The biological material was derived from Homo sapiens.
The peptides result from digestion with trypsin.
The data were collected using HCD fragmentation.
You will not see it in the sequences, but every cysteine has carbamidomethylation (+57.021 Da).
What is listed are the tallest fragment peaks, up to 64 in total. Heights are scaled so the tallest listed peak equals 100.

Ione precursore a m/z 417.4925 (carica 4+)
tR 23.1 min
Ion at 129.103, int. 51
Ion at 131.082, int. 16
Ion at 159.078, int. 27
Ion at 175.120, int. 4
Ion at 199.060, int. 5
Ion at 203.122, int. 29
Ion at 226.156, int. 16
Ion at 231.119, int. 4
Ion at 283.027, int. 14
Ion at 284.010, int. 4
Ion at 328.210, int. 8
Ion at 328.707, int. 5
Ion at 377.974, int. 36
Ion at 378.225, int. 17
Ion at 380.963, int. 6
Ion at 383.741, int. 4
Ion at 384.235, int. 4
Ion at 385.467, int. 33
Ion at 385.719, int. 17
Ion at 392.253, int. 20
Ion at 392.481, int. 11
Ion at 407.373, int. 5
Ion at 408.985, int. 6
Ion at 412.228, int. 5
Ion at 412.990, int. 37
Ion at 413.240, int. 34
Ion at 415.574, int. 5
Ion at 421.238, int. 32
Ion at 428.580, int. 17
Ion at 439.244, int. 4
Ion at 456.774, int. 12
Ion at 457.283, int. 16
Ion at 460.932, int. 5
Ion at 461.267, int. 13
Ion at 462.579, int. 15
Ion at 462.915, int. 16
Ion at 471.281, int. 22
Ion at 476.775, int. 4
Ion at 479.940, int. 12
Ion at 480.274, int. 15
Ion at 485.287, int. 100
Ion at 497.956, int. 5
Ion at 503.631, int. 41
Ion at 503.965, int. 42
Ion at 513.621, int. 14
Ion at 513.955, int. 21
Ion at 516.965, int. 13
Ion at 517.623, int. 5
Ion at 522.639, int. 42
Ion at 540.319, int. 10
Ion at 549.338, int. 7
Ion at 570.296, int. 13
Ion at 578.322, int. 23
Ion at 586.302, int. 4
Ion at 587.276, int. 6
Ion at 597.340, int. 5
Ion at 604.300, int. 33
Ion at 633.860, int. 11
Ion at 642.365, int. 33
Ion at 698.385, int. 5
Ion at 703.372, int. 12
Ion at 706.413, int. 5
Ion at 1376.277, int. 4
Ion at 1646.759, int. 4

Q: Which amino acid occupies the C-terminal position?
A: The residue is lysine (K).

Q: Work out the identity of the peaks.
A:
y1-H2O: 129.103
a2: 131.082
b2: 159.078
int(PK): 226.156
y14++++: 377.974
y14++++ iso1: 378.225
y7-NH3++: 383.741
y7++: 392.253
parent-H2O++++: 412.990
parent-NH3++++: 413.240
y12+++: 428.580
y8++: 456.774
y4: 457.283
y13+++: 471.281
y9-NH3++: 476.775
y9++: 485.287
y14+++: 503.631
y14+++ iso1: 503.965
y15+++: 522.639
y10-H2O++: 540.319
y10++: 549.338
b6: 570.296
int(PKGEKG): 597.340
y12-NH3++: 633.860
y12++: 642.365
b7: 698.385
y13++: 706.413

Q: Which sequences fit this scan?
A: TGPKGEKGELGRPGRK
Match confidence: confident, 99%
Could also be: nothing close